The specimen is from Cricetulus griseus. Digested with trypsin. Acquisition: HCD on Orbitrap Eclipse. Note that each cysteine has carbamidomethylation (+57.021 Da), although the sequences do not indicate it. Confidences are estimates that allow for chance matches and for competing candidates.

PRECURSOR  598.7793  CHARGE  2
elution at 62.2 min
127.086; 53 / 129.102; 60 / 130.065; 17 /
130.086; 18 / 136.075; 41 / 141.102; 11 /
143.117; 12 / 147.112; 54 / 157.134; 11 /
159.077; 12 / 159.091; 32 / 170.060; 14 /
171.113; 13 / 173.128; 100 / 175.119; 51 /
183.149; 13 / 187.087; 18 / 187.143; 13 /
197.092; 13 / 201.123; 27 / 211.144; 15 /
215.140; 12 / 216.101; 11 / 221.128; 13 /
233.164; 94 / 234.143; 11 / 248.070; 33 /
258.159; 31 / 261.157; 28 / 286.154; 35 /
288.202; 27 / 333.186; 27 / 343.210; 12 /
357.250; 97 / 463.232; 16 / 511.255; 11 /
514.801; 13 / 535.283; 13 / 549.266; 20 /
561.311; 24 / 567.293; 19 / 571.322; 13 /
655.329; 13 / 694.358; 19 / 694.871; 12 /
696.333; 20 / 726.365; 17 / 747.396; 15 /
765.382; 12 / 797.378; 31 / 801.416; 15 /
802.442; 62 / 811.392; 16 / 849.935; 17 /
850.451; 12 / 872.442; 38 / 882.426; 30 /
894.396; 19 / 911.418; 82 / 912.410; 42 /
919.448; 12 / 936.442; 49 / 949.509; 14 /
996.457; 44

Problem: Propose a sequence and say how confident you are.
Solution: VWNTFTDGTR
Reliability: strong

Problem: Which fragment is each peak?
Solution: 159.091 -> imm. W | 175.119 -> y1 | 258.159 -> a2 | 286.154 -> b2 | 333.186 -> y3 | 549.266 -> y5 | 696.333 -> y6 | 797.378 -> y7 | 894.396 -> y8-NH3 | 911.418 -> y8

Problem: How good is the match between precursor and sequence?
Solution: m/z calculated: 598.7884. Resulting error: -15.1 ppm.